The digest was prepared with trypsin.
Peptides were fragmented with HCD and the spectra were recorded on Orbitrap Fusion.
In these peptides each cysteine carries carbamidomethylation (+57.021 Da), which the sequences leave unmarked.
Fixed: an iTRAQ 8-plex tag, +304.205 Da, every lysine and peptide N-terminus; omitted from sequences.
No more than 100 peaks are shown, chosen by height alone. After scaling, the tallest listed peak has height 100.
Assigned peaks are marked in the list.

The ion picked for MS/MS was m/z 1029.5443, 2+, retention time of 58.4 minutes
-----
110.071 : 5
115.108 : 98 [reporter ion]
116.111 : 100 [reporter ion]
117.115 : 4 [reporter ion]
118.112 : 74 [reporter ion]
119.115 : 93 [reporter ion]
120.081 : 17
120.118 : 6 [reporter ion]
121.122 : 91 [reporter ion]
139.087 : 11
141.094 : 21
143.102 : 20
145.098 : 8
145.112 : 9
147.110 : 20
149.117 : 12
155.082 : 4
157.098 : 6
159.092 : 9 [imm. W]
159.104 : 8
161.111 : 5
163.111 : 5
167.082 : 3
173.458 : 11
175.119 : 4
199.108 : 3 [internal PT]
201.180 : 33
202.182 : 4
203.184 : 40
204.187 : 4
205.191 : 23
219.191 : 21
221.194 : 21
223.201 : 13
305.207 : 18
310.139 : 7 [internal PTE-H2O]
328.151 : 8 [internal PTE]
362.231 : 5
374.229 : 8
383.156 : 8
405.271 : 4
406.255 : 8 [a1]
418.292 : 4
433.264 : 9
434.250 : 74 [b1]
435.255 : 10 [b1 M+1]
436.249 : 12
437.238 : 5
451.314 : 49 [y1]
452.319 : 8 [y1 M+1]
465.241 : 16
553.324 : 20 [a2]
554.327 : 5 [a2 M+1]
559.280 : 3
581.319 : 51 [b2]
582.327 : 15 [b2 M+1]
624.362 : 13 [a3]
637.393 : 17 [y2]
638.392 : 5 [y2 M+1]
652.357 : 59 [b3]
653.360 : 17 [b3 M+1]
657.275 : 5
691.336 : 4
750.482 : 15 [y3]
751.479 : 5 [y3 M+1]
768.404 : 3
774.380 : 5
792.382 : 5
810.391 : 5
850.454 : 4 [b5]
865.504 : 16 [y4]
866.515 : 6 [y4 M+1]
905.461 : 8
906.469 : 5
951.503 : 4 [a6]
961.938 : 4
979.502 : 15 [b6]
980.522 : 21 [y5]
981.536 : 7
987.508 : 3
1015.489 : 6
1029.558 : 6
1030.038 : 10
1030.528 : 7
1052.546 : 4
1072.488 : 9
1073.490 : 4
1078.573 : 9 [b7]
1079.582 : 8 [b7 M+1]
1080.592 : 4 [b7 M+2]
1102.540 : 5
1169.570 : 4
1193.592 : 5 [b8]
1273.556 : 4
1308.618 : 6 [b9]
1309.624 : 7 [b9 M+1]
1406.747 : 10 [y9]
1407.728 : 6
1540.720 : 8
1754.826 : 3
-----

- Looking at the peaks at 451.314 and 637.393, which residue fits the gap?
  The observed gap, 186.079, agrees with the residue mass of tryptophan (W), 186.079.

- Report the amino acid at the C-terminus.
  It is lysine (K).

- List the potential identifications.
    EFAPTEVN[+0.9840]DIWK | 99%